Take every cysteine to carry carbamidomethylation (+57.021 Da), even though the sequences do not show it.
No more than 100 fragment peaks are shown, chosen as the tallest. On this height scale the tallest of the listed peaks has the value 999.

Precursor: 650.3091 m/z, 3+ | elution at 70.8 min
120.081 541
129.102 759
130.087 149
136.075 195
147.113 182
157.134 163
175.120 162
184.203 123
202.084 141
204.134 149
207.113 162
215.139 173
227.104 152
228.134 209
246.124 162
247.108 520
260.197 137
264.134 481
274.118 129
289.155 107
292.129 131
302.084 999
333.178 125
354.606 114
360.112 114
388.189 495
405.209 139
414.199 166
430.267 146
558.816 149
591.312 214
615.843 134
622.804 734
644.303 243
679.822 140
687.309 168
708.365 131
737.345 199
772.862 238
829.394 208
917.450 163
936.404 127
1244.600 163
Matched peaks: [(147.113, "y1"), (260.197, "y2"), (917.450, "y7"), (1244.600, "y10"), (622.804, "y10++"), (679.822, "y11++"), (737.345, "y12++"), (772.862, "y13++"), (829.394, "y14++"), (292.129, "b2"), (405.209, "b3"), (129.102, "y1-H2O"), (130.087, "y1-NH3"), (274.118, "b2-H2O"), (388.189, "b3-NH3"), (687.309, "b6-H2O"), (264.134, "a2"), (644.303, "precursor-H2O+++"), (227.104, "int(PE)"), (414.199, "int(LADN)"), (136.075, "Imm-Y")]
Leading candidate: QYLADNPETM[Oxidation]HEIMLK
Confidence in the match: moderate, 65%
Alternatives: QYLADNPETMHEIM[Oxidation]LK - very weak, 35%
The fragments leave the site open.
Source protein: Protein RecA (recA, A0A3Q8C900) | Measured neutral mass: 1947.905 Da

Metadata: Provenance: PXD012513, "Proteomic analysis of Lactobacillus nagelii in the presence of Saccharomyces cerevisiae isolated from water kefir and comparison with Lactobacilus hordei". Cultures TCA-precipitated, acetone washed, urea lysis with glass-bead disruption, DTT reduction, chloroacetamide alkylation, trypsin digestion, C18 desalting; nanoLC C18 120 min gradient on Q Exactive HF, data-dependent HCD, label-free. Sample details: organism: Liquorilactobacillus hordei; strain: TMW 1.1822; material: whole culture cells; treatment: none (single culture); time: 10 hour; medium: water kefir medium. Protein cleavage by trypsin. MS2 spectra: HCD, acquired on Q Exactive HF.